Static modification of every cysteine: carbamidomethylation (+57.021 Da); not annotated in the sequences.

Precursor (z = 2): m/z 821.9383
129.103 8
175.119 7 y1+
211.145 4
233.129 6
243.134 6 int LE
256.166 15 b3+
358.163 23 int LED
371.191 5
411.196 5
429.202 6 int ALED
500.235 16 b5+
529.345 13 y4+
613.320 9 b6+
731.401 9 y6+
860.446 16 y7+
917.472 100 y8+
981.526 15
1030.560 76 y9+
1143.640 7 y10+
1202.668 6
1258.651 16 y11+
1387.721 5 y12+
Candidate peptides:
1. AALEDIIGESDQLIR, probability 0.99
Chemical formula: C70H119N19O26; Calculated mass: 1641.8574 Da; Error: +2.8 ppm; Matched intensity: 87%; Cleavages seen: 9 of 14; Organism: Brucella abortus; Precursor neutral mass: 1641.862 Da

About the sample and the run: The biological source of the sample is Brucella abortus. The protein sample was treated with trypsin for digestion. Acquisition instrument: Q Exactive.